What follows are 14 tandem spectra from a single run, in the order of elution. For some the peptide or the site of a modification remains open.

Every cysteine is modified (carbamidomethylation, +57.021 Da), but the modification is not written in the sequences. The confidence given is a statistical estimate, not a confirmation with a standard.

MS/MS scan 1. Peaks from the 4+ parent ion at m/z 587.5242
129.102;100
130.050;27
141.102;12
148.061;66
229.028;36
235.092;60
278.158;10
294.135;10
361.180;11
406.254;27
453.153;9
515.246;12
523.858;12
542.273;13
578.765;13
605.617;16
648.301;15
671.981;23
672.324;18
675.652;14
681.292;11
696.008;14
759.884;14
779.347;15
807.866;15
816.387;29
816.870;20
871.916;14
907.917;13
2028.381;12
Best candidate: KEQEPEKVDTEEDGKAEVASE
Posterior probability: 0.90
Formula: C96H155N25O43
Peak labels:
mz,ion
130.05,y1-H2O
148.06,y1
235.09,y2
515.25,b4
542.27,b9^2+
648.30,b17^3+
681.29,y13-H2O^2+
779.35,b13^2+
807.87,b14^2+
871.92,b15^2+
907.92,y17-H2O^2+

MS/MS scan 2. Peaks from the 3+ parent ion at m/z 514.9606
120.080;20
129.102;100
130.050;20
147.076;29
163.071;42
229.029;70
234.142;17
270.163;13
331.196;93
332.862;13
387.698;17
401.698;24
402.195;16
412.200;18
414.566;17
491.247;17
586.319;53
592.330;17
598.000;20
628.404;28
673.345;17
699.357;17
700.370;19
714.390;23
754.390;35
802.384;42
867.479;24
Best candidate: KRVCEEIAIIPSK
Posterior probability: 0.90
Formula: C67H119N19O20S
Peak labels:
mz,ion
129.10,y1-H2O
234.14,y2
331.20,y3
401.70,b6^2+
628.40,y6
673.35,b5
802.38,b6

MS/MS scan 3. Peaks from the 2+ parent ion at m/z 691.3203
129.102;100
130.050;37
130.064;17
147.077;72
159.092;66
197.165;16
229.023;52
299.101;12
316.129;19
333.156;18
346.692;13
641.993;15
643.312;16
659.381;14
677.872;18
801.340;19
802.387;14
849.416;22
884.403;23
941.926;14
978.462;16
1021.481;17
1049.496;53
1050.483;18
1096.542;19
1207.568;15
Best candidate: KLYGSGDQEAWQ
Posterior probability: 0.90
Formula: C61H88N16O21
Peak labels:
mz,ion
130.05,y1-NH3
147.08,y1
159.09,W immonium
316.13,y2-NH3
333.16,y2
849.42,b8
978.46,b9
1049.50,b10

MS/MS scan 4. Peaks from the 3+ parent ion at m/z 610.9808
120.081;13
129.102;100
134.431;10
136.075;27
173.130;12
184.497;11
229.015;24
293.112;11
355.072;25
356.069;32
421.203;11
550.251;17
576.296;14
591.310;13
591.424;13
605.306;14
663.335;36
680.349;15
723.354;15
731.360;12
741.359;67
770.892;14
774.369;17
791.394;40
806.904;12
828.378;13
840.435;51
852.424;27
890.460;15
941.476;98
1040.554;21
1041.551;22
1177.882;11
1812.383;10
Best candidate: KYEELQVTVGRHGDSL
Posterior probability: 0.99
Formula: C79H127N23O27
Peak labels:
mz,ion
136.08,Y immonium
293.11,internal YE
421.20,b3
550.25,b4
576.30,y11-NH3^2+
605.31,parent-NH3^3+
663.34,b5
723.35,y7-H2O
741.36,y7
774.37,b6-NH3
791.39,b6
806.90,b14^2+
840.44,y8
890.46,b7
941.48,y9
1040.55,y10
1041.55,y10 13C

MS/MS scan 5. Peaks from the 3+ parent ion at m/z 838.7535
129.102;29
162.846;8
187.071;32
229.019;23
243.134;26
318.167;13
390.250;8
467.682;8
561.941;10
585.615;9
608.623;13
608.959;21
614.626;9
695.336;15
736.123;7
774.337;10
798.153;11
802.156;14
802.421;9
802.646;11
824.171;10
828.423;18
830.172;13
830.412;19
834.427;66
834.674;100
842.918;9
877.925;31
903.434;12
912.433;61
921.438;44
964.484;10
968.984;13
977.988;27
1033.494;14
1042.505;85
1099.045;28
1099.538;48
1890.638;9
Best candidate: KWNTEDKVSHVSTGGGASLELLEG
Posterior probability: 0.90
Formula: C108H172N30O39
Peak labels:
mz,ion
187.07,y2-H2O
318.17,y3
774.34,b6
877.93,b17^2+
912.43,b18-H2O^2+
921.44,b18^2+
968.98,b19-H2O^2+
977.99,b19^2+
1033.49,b20-H2O^2+
1042.51,b20^2+
1099.05,b21^2+
1099.54,b21^2+ 13C

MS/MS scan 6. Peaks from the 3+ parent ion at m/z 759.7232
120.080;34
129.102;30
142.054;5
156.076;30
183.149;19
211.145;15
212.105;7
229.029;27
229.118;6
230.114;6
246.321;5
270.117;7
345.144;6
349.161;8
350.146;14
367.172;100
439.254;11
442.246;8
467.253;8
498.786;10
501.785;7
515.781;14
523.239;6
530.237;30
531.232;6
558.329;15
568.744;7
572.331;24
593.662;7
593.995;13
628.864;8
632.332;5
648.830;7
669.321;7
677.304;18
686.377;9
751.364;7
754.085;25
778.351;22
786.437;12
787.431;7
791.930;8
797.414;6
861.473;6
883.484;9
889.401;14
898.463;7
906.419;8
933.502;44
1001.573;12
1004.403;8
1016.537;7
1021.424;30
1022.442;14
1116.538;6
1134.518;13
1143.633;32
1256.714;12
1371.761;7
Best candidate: KKLGTEEFPLIDQTFYPNH
Posterior probability: 0.99
Formula: C106H157N25O31
Peak labels:
mz,ion
120.08,F immonium
129.10,b2^2+
156.08,y1
183.15,internal PL-CO
211.15,internal PL
229.12,internal ID
230.11,internal QT
270.12,y2
349.16,y3-H2O
350.15,y3-NH3
367.17,y3
439.25,internal PLID
467.25,b8^2+
515.78,b9^2+
530.24,y4
572.33,b10^2+
628.86,b11^2+
677.30,y5
686.38,b12^2+
778.35,y6
786.44,b7
791.93,b14-H2O^2+
906.42,y7
933.50,b8
1004.40,y8-NH3
1021.42,y8
1134.52,y9
1143.63,b10
1256.71,b11
1371.76,b12

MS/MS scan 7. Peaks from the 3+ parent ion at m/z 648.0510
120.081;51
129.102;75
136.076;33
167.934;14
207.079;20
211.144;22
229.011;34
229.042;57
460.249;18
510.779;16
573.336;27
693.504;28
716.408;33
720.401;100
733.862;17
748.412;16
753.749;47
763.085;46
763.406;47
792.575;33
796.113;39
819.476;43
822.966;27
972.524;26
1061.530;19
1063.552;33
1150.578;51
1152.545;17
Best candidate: KKLLPLVSDEVFIRDVA
Posterior probability: 0.99
Formula: C90H152N22O25
Peak labels:
mz,ion
120.08,F immonium
129.10,b2^2+
211.14,internal LP
460.25,y4
573.34,y5
693.50,b6
720.40,y6
792.58,b7
819.48,y7
1063.55,y9
1150.58,y10

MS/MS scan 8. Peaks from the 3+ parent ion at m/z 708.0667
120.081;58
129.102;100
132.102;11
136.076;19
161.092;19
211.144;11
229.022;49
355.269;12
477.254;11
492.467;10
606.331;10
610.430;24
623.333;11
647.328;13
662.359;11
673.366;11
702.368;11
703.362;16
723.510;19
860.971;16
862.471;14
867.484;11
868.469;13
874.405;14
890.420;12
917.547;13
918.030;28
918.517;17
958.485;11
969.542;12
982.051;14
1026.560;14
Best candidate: KLLAALLEDEGGSGRPLLQAA
Posterior probability: 0.90
Formula: C93H160N26O30
Peak labels:
mz,ion
161.09,y2
355.27,b3
610.43,b6
723.51,b7
860.97,b17^2+
969.54,y10
1026.56,y11

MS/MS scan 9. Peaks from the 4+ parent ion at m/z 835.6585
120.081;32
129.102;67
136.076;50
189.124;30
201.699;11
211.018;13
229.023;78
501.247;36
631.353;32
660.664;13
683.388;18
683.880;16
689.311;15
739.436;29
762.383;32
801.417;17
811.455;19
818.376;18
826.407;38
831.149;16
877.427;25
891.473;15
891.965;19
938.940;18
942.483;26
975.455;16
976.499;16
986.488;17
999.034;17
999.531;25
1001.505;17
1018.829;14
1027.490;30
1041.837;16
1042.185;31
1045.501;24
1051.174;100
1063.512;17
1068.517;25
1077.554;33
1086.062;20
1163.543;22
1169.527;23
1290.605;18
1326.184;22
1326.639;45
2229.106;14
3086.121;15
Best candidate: KEGWPLDIRVGLIGSCTNSSYEDMGRSAAVA
Posterior probability: 0.90
Formula: C142H227N41O48S2
Peak labels:
mz,ion
136.08,Y immonium
189.12,y2
501.25,b4
631.35,y7
739.44,b13^2+
762.38,y8
811.46,b15^2+
826.41,b7
831.15,parent-H2O^4+
877.43,y9
891.47,b16^2+
999.03,b18^2+
999.53,b18^2+ 13C
1027.49,b28^3+
1051.17,b29^3+
1077.55,b20-NH3^2+
1086.06,b20^2+
1169.53,y11

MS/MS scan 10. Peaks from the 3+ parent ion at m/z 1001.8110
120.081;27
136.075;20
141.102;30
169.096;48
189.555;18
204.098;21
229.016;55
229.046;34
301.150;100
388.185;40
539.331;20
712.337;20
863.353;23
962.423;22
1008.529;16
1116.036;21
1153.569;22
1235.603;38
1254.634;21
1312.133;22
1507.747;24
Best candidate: KM(ox)DATANDVPSPYEVRGFPTIYFSPAN
Posterior probability: 0.60
Peak labels:
mz,ion
120.08,F immonium
136.08,Y immonium
141.10,internal PA-CO
169.10,internal PA
204.10,y2
301.15,y3
388.19,y4
863.35,b8
962.42,b9
1153.57,b21^2+

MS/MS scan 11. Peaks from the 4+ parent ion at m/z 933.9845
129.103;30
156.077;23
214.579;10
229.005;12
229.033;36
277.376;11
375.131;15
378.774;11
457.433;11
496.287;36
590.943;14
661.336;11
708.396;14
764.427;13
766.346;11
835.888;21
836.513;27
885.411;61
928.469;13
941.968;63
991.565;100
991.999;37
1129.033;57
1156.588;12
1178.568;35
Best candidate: KNAPTPQEFREGEDAVIVCDVVSSLPPTIIWKH
Posterior probability: 0.90
Formula: C167H262N44O51S
Peak labels:
mz,ion
156.08,y1
375.13,internal VCD
496.29,y8^2+
661.34,b18^3+
835.89,b15^2+
885.41,b16^2+
941.97,b17^2+
991.57,y8
1129.03,b20^2+
1178.57,b21^2+

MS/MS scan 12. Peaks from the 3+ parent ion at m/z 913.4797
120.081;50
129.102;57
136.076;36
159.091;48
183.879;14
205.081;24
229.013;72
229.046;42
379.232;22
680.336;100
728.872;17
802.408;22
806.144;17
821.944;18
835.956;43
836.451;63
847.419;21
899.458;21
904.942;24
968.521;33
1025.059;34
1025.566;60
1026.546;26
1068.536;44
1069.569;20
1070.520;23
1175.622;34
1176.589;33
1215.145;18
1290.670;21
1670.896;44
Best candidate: KINELTGIKESDTGLAPPALWDLAAD
Posterior probability: 0.60
Peak labels:
mz,ion
159.09,W immonium
205.08,y2
379.23,internal LAPP
680.34,internal PPALWD
835.96,b16^2+
836.45,b16^2+ 13C
968.52,b19^2+
1025.06,b20^2+
1025.57,b20^2+ 13C
1068.54,y10
1175.62,b22^2+
1670.90,b16

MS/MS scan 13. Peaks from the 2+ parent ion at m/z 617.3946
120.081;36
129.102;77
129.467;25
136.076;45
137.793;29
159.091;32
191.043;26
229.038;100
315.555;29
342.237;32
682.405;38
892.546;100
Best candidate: KPIELTPLPLL
Posterior probability: 0.60
Peak labels:
mz,ion
342.24,y3
682.41,b6
892.55,b8

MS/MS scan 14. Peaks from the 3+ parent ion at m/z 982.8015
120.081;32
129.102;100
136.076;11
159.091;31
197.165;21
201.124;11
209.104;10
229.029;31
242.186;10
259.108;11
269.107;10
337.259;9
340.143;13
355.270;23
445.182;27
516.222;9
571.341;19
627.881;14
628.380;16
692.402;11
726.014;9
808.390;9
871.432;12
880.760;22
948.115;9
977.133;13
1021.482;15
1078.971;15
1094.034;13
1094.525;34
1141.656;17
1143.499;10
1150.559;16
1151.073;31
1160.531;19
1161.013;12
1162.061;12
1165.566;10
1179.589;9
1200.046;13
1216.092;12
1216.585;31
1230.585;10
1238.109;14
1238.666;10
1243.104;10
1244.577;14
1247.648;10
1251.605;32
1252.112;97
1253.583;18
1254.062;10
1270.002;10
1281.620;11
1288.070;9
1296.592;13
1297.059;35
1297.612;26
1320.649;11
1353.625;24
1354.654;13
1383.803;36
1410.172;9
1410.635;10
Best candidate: KLISWYDNEFGYSNRVVDLMAHMAS
Posterior probability: 0.90
Formula: C132H196N34O39S2
Peak labels:
mz,ion
120.08,F immonium
136.08,Y immonium
159.09,W immonium
242.19,b2
337.26,b3-H2O
340.14,internal MAH
355.27,b3
445.18,y4
516.22,y5
628.38,b5
977.13,parent-NH3^3+
1094.03,b18^2+
1150.56,b19^2+
1216.09,b20^2+
1216.59,b20^2+ 13C
1243.10,b21-NH3^2+
1251.61,b21^2+
1288.07,y22-NH3^2+
1353.63,b11

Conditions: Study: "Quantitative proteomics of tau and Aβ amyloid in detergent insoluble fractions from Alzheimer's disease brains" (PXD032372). Species of origin: Homo sapiens. Sample details: material: frontal cortex; clinical group: Alzheimer's disease. The proteins underwent Lys-N digestion. Instrument used: Orbitrap Eclipse. Fragmentation used: HCD.